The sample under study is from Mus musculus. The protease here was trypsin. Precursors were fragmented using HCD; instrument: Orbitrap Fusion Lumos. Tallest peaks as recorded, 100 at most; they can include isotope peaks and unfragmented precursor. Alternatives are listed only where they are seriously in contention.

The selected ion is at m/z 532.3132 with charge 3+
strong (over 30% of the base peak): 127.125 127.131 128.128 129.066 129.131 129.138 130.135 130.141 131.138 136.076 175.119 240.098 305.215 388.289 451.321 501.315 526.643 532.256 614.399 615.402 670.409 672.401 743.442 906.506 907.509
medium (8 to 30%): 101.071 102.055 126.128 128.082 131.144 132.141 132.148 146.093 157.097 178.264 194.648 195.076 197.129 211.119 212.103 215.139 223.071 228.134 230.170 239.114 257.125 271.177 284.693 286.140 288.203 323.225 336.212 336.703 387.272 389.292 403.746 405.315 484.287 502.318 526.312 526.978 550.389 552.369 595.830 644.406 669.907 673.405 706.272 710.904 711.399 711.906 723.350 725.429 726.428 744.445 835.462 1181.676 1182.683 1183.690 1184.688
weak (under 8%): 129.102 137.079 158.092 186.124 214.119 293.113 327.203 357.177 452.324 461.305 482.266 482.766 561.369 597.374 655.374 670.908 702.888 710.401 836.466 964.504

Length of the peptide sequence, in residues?
Residues: 10.

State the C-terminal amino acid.
Residue: arginine (R).

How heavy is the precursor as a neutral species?
From (m/z − 1.00728) × 3 we get 1593.918 Da.

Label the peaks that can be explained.
y1	175.119
y2	288.203
y3	387.272
y4	501.315
y5	614.399
y6	743.442
y7	906.506
y8^2+	669.907
b2	257.125
b9^2+	710.904
y1-17	158.092
y2-17	271.177
y4-17	484.287
y5-17	597.374
y6-18	725.429
b2-18	239.114
b2-17	240.098
b3-17	672.401
b3-18^2+	336.212
b3-17^2+	336.703
b4-17	835.462
b5-17	964.504
b5-18^2+	482.266
b7-18^2+	595.830
a1	101.071
precursor-18^3+	526.312
precursor-17^3+	526.643
internal-NV-28	186.124
internal-NV	214.119
internal-IN	228.134
internal-YE	293.113
internal-INV	327.203
internal-EIN	357.177
internal-QK(+304.21)	561.369
imm. E	102.055
imm. Y	136.076
whole tag	305.215
tag reporter	126.128
tag reporter	127.125
tag reporter	127.131
tag reporter	128.128
tag reporter	129.131
tag reporter	129.138
tag reporter	130.135
tag reporter	130.141
tag reporter	131.138
tag reporter	131.144
tag reporter	132.141
tag reporter	132.148
imm. Y M+1	137.079
b5-18^2+ M+1	482.766
y4 M+1	502.318
precursor-17^3+ M+1	526.978
y5 M+1	615.402
b3-17 M+1	673.405
y6-18 M+1	726.428
y6 M+1	744.445
b4-17 M+1	836.466
y7 M+1	907.509

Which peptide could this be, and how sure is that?
QQK(+304.21)YEINVLR
Conf.: very strong

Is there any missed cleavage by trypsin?
Yes, 1; the enzyme did not cut after K3.

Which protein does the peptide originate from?
Troponin T, cardiac muscle (Tnnt2, P50752), residues 269 to 278.